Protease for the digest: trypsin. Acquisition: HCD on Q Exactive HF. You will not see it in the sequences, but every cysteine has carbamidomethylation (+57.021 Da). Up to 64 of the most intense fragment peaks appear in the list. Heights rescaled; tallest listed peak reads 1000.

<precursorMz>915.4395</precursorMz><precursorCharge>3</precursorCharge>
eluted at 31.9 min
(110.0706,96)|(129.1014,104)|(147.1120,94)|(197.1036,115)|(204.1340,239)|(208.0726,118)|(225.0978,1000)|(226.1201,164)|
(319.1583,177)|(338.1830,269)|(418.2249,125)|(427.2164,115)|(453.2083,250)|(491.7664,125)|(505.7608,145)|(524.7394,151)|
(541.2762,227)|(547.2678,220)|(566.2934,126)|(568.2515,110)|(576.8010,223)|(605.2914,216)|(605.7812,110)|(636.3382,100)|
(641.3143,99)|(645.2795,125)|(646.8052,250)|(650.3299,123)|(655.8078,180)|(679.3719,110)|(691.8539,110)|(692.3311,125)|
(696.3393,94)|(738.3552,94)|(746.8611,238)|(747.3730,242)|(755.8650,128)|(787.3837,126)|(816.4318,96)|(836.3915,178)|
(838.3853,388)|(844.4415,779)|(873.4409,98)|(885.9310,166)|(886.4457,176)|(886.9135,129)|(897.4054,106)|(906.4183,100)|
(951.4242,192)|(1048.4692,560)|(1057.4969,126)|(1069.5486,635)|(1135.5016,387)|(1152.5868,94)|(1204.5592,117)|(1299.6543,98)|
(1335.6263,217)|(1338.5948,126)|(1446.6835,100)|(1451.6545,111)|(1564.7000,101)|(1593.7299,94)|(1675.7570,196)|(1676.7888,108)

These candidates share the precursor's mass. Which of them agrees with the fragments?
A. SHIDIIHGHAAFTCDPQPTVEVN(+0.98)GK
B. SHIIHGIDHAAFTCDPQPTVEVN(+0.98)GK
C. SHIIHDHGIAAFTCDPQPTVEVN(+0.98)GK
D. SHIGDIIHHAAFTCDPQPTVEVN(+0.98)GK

Candidate A: SHIDIIHGHAAFTCDPQPTVEVN(+0.98)GK.

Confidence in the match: high, 99%
Fragment assignments: 110.0706: imm H | 129.1014: y1-H2O | 147.1120: y1 | 197.1036: a2 | 204.1340: y2 | 225.0978: b2 | 226.1201: PQ internal | 319.1583: y3 | 338.1830: b3 | 418.2249: y4 | 427.2164: PTVE internal | 453.2083: b4 | 505.7608: b9^2+ | 541.2762: b10^2+ | 547.2678: y5 | 566.2934: b5 | 576.8010: b11^2+ | 641.3143: PTVEVN(+0.98) internal | 650.3299: b12^2+ | 679.3719: b6 | 691.8539: b13-H2O^2+ | 816.4318: b7 | 838.3853: b15^2+ | 844.4415: y8 | 873.4409: b8 | 886.9135: b16^2+ | 1069.5486: y10 | 1152.5868: b11 | 1204.5592: b22-H2O^2+ | 1299.6543: b12 | 1675.7570: b15